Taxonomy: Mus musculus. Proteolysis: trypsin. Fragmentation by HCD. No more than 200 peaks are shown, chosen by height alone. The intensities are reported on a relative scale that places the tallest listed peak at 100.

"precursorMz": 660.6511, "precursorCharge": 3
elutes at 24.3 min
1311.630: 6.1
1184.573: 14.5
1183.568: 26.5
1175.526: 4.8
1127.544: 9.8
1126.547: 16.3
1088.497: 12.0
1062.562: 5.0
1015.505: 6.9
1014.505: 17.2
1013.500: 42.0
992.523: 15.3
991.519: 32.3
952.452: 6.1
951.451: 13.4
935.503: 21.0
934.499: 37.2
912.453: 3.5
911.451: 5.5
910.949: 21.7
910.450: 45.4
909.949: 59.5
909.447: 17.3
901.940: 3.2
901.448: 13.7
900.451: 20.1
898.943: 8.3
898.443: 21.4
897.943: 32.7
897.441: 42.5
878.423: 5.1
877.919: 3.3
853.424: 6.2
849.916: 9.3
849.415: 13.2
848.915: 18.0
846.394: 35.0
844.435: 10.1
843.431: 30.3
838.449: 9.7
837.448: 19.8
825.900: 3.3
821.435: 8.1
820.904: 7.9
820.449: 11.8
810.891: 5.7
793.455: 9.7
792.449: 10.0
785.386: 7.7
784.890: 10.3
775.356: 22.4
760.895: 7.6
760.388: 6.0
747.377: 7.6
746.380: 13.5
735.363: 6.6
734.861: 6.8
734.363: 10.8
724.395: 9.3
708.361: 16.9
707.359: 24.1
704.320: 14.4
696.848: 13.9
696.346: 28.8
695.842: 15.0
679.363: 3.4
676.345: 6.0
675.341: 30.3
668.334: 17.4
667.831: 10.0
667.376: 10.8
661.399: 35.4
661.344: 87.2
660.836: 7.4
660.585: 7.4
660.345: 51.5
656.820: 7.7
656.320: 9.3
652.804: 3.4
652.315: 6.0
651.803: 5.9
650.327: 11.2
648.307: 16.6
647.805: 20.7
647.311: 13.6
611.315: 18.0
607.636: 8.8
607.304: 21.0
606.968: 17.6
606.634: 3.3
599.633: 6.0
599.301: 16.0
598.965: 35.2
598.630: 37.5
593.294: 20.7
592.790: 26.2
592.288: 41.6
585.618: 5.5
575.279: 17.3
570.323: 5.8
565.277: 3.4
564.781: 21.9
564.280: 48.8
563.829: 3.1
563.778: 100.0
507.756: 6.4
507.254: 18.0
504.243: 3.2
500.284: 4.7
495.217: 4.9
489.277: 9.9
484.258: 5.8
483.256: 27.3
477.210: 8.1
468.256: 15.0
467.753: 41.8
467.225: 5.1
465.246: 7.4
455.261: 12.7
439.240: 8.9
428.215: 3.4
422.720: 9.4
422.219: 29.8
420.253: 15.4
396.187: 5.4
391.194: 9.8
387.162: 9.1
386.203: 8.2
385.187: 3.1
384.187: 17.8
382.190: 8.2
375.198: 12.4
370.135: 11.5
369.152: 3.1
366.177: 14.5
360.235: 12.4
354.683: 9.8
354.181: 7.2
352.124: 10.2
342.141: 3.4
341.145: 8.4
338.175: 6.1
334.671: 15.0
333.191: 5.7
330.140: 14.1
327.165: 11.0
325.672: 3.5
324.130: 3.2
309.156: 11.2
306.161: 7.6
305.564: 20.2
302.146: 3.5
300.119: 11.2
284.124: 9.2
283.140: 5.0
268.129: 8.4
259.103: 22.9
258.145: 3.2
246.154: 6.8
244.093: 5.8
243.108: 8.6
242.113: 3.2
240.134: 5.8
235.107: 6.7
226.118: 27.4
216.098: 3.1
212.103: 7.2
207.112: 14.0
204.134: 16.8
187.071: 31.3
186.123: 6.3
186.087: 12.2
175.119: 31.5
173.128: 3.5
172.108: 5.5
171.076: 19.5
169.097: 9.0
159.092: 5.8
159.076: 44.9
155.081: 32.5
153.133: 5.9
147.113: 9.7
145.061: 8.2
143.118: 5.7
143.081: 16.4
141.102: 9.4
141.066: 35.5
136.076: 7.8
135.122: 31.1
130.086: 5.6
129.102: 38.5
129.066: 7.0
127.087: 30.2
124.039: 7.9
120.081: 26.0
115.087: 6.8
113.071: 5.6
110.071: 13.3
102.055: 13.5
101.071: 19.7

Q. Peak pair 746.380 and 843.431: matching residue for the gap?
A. For a gap of 97.051, the match is proline (P), with residue mass 97.053.

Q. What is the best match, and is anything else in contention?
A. GEPGATGVQGP(ox)P(ox)GPAGEEGKR
How sure: 90%
Could also be: none close

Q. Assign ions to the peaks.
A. 175.119 y1, 360.235 y3, 489.277 y4, 675.341 y6, 338.175 y6 2+, 746.380 y7, 843.431 y8, 422.219 y8 2+, 900.451 y9, 1013.500 y10, 507.254 y10 2+, 1126.547 y11, 563.778 y11 2+, 1183.568 y12, 592.288 y12 2+, 1311.630 y13, 656.320 y13 2+, 734.363 y15 2+, 784.890 y16 2+, 848.915 y18 2+, 897.441 y19 2+, 598.630 y19 3+, 187.071 b2, 284.124 b3, 341.145 b4, 172.108 y3-NH3 2+, 647.311 y13-H2O 2+, 647.805 y13-NH3 2+, 495.217 b6-H2O, 159.076 a2, 226.118 int PGA, 240.134 int TGV-H2O, 258.145 int TGV, 268.129 int P(ox)GP, 283.140 int GPAG, 327.165 int PGAT, 384.187 int PGATG, 386.203 int TGVQ, 396.187 int P(ox)GPAG, 483.256 int PGATGV, 101.071 imm(Q), 102.055 imm(E), 385.187 int PGATG iso1, 422.720 y8 2+ iso1, 484.258 int PGATGV iso1, 507.756 y10 2+ iso1, 564.280 y11 2+ iso1, 564.781 y11 2+ iso2, 565.277 y11 2+ iso3, 592.790 y12 2+ iso1, 593.294 y12 2+ iso2, 598.965 y19 3+ iso1, 599.301 y19 3+ iso2, 599.633 y19 3+ iso3, 648.307 y13-NH3 2+ iso1, 656.820 y13 2+ iso1, 676.345 y6 iso1, 734.861 y15 2+ iso1, 735.363 y15 2+ iso2, 747.377 y7 iso1, 785.386 y16 2+ iso1, 844.435 y8 iso1, 849.415 y18 2+ iso1, 849.916 y18 2+ iso2, 897.943 y19 2+ iso1, 898.443 y19 2+ iso2, 898.943 y19 2+ iso3, 901.448 y9 iso1, 1014.505 y10 iso1, 1015.505 y10 iso2, 1127.544 y11 iso1, 1184.573 y12 iso1